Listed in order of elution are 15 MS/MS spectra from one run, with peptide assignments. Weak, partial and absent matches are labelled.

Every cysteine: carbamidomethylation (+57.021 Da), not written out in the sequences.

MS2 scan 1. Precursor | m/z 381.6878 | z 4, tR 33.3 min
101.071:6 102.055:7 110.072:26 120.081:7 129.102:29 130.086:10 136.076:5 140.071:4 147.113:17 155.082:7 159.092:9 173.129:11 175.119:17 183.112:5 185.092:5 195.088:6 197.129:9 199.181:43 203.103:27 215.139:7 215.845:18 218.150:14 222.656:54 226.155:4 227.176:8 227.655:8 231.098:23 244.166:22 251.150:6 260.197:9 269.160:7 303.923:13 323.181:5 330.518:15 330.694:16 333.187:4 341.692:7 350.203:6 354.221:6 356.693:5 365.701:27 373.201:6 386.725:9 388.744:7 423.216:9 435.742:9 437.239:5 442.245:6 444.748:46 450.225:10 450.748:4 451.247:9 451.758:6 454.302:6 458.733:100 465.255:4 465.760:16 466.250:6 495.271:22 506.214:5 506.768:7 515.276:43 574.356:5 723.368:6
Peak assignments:
129.102	y1-H2O
110.072	imm H
147.113	y1
218.150	y2
173.129	a2
130.086	y1-NH3
102.055	imm E
466.250	b4
101.071	imm Q
183.112	b2-H2O
Rank 1: SLHQVEISHCDAK 90%

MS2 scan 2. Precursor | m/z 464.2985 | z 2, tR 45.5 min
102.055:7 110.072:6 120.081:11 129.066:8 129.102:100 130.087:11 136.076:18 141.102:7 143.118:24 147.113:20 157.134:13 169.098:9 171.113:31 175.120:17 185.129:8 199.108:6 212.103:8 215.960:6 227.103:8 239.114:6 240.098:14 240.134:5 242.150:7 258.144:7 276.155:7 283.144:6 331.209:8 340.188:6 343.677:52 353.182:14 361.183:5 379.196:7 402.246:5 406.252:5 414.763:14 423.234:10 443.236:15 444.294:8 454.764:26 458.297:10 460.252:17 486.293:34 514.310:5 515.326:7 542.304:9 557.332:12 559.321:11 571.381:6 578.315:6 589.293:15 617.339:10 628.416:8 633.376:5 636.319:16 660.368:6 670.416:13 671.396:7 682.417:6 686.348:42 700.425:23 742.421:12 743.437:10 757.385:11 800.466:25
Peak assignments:
129.102	y1-H2O
700.425	y6
147.113	y1
414.763	y7++
130.087	y1-NH3
458.297	y4
102.055	imm E
571.381	y5
340.188	b3-NH3
682.417	y6-H2O
406.252	y7-NH3++
Rank 1: VKELPTLK 90%
Probably co-isolated: GLAPEVADR, 2+, precursor 464.25. Ions: b2 171.113, y1 175.120, b3 242.150, y3 361.183, y4 460.252, y5 589.293, y6 686.348, y7 757.385

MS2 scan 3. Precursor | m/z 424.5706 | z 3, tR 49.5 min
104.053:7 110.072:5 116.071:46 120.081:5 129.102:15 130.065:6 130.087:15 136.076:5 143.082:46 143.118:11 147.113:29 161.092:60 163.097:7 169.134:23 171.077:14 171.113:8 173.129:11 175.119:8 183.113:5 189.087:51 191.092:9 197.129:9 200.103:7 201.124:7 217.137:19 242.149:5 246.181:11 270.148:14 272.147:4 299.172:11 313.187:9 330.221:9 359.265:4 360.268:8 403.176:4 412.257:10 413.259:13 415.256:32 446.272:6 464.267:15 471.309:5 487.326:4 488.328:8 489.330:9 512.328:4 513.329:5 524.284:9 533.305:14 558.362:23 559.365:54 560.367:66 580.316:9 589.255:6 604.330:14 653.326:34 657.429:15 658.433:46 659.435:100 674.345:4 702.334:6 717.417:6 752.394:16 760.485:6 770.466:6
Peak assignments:
464.267	y8++
143.118	a2
171.113	b2
175.119	y1
Rank 1: VASSPEDLKLGR 90%
Probably co-isolated: STVAQLVK, 2+, precursor 423.26. Ions: y1 147.113, b2 189.087, y2 246.181, y3 359.265, y4 487.326, y5 558.362, y6 657.429

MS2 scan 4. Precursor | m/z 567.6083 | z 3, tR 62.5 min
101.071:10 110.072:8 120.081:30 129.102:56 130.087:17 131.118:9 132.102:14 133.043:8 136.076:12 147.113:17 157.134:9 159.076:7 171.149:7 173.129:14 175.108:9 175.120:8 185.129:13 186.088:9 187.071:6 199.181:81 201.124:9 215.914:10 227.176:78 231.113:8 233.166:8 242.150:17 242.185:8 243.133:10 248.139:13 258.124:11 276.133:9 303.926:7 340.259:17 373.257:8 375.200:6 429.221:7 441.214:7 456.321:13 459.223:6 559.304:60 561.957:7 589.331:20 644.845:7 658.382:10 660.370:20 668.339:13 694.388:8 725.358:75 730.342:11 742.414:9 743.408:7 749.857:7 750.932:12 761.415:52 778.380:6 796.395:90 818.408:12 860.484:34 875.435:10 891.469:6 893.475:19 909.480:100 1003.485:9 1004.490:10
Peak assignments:
129.102	y1-H2O
893.475	y8-NH3
130.087	y1-NH3
147.113	y1
175.108	a2
133.043	imm C(cam)
110.072	imm H
749.857	y13++
Rank 1: TTGEELCNGHGLWVK 60%
Probably co-isolated: QFVTATDVVR, 2+, precursor 568.31. Ions: y1 175.120, b2 276.133, y3 373.257, b3 375.200, y5 589.331, y6 660.370, y7 761.415, y8 860.484

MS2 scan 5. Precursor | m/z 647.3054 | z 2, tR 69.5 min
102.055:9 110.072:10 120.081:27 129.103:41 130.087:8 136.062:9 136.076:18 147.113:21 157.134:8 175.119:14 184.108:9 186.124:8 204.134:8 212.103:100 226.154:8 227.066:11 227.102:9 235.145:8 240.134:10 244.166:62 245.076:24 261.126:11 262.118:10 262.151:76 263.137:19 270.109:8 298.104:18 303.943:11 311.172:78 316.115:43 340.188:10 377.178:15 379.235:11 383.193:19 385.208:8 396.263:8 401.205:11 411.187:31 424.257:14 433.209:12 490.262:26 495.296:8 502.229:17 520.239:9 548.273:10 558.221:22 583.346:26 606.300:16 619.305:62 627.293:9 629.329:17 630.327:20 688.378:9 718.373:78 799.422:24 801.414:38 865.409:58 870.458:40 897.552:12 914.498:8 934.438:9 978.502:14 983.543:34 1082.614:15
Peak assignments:
718.373	y6
262.151	y2
619.305	y5
865.409	y7
316.115	b3
801.414	y7-CH4SO
411.187	b4-H2O
490.262	y4
245.076	b2
558.221	b5-H2O
298.104	b3-H2O
377.178	y3
175.119	y1
978.502	y8
433.209	y7++
227.066	b2-H2O
102.055	a1
914.498	y8-CH4SO
Rank 1: EDALM(+15.99)VELDSR 99%

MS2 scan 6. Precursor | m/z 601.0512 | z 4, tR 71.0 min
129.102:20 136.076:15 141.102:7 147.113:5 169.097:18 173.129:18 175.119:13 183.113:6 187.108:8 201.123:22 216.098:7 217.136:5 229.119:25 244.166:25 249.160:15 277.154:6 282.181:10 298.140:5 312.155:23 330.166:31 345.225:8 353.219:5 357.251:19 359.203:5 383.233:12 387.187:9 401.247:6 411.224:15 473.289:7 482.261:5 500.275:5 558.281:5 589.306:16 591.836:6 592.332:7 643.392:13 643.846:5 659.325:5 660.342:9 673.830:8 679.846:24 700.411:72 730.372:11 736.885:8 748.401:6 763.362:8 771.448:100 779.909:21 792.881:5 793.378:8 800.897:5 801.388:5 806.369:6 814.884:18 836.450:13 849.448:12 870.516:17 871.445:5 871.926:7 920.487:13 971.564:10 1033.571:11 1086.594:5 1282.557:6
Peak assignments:
814.884	b12++
589.306	y5
175.119	y1
660.342	y6
736.885	y12++
806.369	b12-NH3++
643.846	y11++
558.281	b4
Rank 1: RLCQENQWLRDELAGTQQR 90%
Probably co-isolated: LDTVAGGLQGLR, 2+, precursor 600.34. Ions: b2 229.119, b3 330.166, y3 345.225, b5 500.275, y6 643.392, y7 700.411, y8 771.448, y9 870.516, y10 971.564, y11 1086.594

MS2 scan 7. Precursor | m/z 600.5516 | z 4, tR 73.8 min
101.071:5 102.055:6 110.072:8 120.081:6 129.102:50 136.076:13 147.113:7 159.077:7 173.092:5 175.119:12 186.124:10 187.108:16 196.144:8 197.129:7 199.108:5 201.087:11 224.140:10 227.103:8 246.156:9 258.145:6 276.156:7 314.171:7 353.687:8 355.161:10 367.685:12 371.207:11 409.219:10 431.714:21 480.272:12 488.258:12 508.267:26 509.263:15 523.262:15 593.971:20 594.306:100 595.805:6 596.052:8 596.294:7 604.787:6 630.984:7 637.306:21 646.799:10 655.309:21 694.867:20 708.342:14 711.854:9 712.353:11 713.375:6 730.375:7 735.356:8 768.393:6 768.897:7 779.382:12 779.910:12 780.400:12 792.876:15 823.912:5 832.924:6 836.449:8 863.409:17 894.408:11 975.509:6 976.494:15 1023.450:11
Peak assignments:
129.102	y1-H2O
863.409	y7
976.494	y8
523.262	b8++
367.685	y6++
712.353	b11++
355.161	b3-H2O
596.052	precursor-H2O++++
110.072	imm H
147.113	y1
768.897	b12++
596.294	precursor-NH3++++
102.055	imm E
258.145	b2
101.071	imm Q
Rank 1: KEDM(+15.99)LQQRQLHLEGALCWK 90%

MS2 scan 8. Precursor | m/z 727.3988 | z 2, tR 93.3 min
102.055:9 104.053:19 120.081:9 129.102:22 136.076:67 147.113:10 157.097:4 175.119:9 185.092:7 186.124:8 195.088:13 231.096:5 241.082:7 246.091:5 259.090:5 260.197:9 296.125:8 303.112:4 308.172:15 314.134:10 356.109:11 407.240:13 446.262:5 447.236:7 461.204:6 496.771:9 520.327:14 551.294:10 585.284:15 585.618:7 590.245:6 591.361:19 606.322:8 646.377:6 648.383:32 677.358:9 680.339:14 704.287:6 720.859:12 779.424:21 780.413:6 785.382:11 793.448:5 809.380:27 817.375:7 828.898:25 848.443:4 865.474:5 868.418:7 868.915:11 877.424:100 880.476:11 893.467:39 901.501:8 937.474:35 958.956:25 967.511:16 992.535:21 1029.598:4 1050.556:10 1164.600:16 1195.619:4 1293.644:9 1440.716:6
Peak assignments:
129.102	y1-H2O
147.113	y1
102.055	imm E
260.197	y2
901.501	y8
241.082	b2
1029.598	y9
Rank 1: (-17.03)-QEALKNDLVEALK 90%
Probably co-isolated: EEDLSSFSIADLK, 2+, precursor 727.36. Ions: b2 259.090, y4 446.262, y6 646.377, y7 793.448, y8 880.476, y9 967.511, y11 1195.619

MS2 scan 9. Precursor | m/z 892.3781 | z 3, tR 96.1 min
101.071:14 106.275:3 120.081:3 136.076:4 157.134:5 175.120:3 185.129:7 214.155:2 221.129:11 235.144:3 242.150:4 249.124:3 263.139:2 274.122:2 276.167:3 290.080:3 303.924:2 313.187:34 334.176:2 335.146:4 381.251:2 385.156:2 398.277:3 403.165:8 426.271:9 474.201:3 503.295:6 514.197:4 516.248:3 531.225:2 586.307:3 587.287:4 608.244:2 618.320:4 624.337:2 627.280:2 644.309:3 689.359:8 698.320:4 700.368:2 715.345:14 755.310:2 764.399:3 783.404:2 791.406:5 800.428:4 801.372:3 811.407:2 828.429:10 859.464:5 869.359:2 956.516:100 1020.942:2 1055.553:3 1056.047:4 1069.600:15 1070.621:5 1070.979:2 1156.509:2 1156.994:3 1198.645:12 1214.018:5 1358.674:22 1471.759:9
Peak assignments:
221.129	a2
403.165	b4-H2O
1214.018	y20++
335.146	y2
136.076	imm Y
249.124	b2
175.120	y1
120.081	imm F
755.310	y6
1156.509	y19++
608.244	y5
1020.942	y16++
869.359	y7
Rank 1: TFDGDVYRFPGLCDYNFASDCR 90%

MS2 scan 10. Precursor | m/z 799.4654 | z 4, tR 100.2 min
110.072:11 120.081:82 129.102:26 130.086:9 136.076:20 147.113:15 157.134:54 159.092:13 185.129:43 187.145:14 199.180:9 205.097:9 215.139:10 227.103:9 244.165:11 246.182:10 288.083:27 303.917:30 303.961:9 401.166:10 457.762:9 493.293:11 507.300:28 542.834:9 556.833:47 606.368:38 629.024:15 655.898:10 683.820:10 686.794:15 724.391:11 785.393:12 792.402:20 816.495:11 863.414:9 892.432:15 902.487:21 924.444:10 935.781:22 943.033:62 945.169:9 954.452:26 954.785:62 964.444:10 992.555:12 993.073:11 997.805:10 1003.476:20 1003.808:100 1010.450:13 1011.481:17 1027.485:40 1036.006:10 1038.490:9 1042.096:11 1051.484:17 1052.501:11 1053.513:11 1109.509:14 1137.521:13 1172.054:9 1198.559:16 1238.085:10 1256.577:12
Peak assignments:
120.081	imm F
943.033	y16++
556.833	b10++
606.368	y5
507.300	b9++
129.102	y1-H2O
147.113	y1
629.024	y16+++
159.092	imm W
992.555	y17++
816.495	y7
110.072	imm H
1042.096	y18++
246.182	y2
655.898	b12++
457.762	b8++
130.086	y1-NH3
199.180	a2
Rank 1: LLHKGHEVVVVVPEVSWQLTKPLNFVVK 90%

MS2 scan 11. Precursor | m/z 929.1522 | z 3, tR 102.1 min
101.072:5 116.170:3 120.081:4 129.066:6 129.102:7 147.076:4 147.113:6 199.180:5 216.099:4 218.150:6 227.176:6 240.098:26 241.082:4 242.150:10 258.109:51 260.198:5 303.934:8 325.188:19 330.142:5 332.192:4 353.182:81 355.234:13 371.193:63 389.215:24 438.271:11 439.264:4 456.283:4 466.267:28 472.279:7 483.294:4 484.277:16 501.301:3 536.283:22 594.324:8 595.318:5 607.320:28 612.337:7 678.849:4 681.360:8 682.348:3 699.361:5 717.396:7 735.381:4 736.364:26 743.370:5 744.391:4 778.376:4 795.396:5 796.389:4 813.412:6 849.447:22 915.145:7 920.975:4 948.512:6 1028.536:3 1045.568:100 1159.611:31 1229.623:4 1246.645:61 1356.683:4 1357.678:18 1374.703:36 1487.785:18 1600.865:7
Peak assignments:
1159.611	b10
129.102	y1-H2O
472.279	y4
147.113	y1
743.370	b13++
699.361	y13-H2O++
260.198	y2
120.081	imm F
501.301	y9++
Rank 1: KAEADRIVFENPDPSDGFVLIPDLK 90%
Probably co-isolated: EQLLQSNPVLEAFGNAK, 2+, precursor 929.49. Ions: y2 218.150, b2 258.109, y3 332.192, b3 371.193, y4 389.215, b4 484.277, y5 536.283, y6 607.320, b5 612.337, y7 736.364, b7 813.412, y8 849.447, y9 948.512, y10 1045.568, y12 1246.645, y13 1374.703, y14 1487.785, y15 1600.865

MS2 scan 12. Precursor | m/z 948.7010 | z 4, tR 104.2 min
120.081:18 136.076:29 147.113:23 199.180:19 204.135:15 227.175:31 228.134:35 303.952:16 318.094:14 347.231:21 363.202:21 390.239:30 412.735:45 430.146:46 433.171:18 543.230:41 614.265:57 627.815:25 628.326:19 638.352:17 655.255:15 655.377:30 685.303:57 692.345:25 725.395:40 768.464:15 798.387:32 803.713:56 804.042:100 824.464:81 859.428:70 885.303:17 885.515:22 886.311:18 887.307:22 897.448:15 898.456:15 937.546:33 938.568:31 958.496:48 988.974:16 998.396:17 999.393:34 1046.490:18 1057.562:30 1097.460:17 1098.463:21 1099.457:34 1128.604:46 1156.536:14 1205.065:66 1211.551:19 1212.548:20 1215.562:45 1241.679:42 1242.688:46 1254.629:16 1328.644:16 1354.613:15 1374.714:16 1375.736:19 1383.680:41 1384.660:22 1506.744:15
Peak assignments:
804.042	y20+++ isotope
824.464	b8
1205.065	y20++
803.713	y20+++
1215.562	y10
412.735	b8++
1383.680	b13
725.395	b7
937.546	b9
136.076	imm Y
627.815	b12++
692.345	b13++
147.113	y1
363.202	b7++
1046.490	y17++
120.081	imm F
433.171	int PGYD
1328.644	y11
1254.629	b12
988.974	y16++
318.094	int SDD
1156.536	y19++
Rank 1: PTRSPSVVISDDEPGYDLDLFCIPNHYAEDLEK 90%

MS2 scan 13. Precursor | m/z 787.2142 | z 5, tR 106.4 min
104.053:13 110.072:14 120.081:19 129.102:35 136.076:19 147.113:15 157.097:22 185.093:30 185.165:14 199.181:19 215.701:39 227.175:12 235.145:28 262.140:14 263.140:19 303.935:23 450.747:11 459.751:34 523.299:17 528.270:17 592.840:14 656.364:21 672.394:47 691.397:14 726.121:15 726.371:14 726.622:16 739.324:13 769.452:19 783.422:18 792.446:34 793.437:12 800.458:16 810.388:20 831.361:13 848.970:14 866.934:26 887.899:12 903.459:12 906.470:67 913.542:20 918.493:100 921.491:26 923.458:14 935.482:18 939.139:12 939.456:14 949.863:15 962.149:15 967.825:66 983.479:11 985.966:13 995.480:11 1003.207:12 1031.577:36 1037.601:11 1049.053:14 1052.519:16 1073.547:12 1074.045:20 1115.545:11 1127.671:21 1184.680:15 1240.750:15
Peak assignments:
918.493	b8
906.470	y24+++
967.825	y26+++
672.394	y6
1031.577	b9
129.102	y1-H2O
459.751	b8++
185.093	int PS
235.145	a2
157.097	int PS-CO
1127.671	y10
913.542	y8
199.181	int LL-CO
263.140	b2
136.076	imm Y
935.482	y25+++
783.422	y7-NH3
528.270	int PTLTD
800.458	y7
147.113	y1
1240.750	y11
262.140	y2
110.072	imm H
227.175	int LL
450.747	b8-H2O++
Rank 1: YVKPTLTDLPSPSSETAHDECLHLLTLLQPTLVDK 90%

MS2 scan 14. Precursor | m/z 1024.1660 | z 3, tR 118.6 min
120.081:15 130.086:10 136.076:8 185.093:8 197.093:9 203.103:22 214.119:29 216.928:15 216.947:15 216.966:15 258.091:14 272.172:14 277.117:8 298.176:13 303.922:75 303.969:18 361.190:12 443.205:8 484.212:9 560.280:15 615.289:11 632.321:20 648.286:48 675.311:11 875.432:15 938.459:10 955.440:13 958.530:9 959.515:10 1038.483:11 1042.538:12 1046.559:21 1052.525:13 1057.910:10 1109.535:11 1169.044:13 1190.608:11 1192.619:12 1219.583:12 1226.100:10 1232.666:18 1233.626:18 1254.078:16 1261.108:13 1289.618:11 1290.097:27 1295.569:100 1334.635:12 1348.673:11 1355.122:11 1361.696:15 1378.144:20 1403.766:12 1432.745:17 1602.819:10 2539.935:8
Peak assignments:
1295.569	y11
648.286	y11++
203.103	b2
1378.144	y24++
875.432	y8
560.280	y5
120.081	imm F
298.176	b3-H2O
1169.044	y20++
1261.108	y22++
1334.635	y23++
675.311	y6
1038.483	y9
136.076	imm Y
185.093	b2-H2O
Rank 1: TTISFALEEYLVSHAIPCYSLDGDNVR 90%

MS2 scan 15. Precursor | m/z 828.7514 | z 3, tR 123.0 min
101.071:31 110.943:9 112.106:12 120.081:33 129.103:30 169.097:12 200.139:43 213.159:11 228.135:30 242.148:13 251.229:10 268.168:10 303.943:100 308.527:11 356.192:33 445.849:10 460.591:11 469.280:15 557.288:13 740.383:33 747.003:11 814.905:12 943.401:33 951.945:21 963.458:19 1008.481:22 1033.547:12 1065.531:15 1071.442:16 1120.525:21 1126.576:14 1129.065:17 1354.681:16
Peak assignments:
200.139	a2
120.081	imm F
356.192	b3
943.401	y8
101.071	imm Q
228.135	b2
129.103	y1-H2O
1008.481	y17++
951.945	y16++
1129.065	y19++
1071.442	y9
469.280	b4
Rank 1: NLQLIQSIKDFLQSDEACFSK 90%

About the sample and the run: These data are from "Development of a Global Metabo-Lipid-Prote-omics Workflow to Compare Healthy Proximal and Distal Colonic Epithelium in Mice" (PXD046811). Taxonomy: Mus musculus. The digesting enzyme was trypsin. Instrument and fragmentation method: Q Exactive HF-X, HCD.